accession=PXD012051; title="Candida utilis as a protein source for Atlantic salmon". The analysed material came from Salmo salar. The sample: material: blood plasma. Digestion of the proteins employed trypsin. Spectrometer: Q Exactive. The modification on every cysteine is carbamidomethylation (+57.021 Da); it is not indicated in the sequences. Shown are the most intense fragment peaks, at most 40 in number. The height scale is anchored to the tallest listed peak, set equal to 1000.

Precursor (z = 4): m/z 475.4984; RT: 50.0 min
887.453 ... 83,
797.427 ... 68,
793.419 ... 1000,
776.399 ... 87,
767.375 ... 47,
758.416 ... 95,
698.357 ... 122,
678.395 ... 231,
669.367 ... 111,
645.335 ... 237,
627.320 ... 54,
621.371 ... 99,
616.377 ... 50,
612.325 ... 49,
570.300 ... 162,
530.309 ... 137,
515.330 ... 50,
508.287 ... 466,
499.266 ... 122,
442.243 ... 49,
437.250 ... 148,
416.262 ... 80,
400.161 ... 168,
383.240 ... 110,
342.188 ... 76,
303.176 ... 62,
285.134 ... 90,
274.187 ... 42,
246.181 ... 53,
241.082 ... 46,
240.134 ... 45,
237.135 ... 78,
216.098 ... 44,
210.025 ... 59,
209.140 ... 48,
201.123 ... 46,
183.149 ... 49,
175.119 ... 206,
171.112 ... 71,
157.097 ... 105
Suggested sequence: VANRIDQSQEIDFHVK - 99%
Modified residues: none; Elemental formula: C82H131N25O27; Calculated mass: 1897.9646 Da; Precursor mass error: -0.1 ppm; Matched intensity: 26%; Protein: Inter-alpha-trypsin inhibitor heavy chain H3 isoform X1 (LOC106583443, A0A1S3P657); Taxon: Salmo salar; Measured neutral mass: 1897.964 Da
What each peak is: 246.18: y(2), 383.24: y(3), 530.31: y(4), 645.34: y(5), 758.42: y(6), 887.45: y(7), 171.11: b(2), 669.37: b(6), 797.43: b(7), 627.32: y(5)-H2O, 342.19: int ANR, 400.16: int DFH